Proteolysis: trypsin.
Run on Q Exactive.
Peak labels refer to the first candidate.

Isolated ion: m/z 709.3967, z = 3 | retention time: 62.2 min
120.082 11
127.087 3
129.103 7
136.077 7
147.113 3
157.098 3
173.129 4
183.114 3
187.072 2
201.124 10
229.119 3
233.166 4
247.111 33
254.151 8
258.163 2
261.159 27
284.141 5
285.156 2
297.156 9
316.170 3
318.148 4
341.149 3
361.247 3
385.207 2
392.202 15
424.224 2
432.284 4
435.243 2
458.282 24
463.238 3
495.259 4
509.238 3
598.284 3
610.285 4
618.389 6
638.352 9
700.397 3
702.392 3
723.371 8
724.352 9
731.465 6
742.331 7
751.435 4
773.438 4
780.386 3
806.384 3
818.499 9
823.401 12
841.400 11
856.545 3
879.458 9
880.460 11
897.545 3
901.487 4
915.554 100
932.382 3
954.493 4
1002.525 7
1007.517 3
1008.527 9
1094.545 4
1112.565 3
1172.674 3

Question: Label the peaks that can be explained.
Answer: 129.103 [y1-H2O] | 147.113 [y1] | 173.129 [a2] | 183.114 [b2-H2O] | 187.072 [internal AD] | 201.124 [b2] | 297.156 [b3-H2O] | 341.149 [internal PADG] | 361.247 [y3] | 385.207 [internal TVPS] | 432.284 [y4] | 458.282 [y9++] | 598.284 [b6] | 618.389 [y6] | 731.465 [y7] | 742.331 [b8] | 818.499 [y8] | 823.401 [b9-H2O] | 841.400 [b9] | 897.545 [y9-H2O] | 915.554 [y9] | 954.493 [b10] | 1094.545 [b12-H2O] | 1112.565 [b12] | 1172.674 [y12]

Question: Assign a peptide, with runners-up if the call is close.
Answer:
1. VTNPADGSVIGTVPSLSVATIK | 99%
Another precursor seems to contribute: VWTEGGDADALGAGVLDAYNK [z=3] - 261.159 [y2] | 424.224 [y3] | 495.259 [y4] | 610.285 [y5] | 723.371 [y6] | 879.458 [y8] | 1007.517 [y10]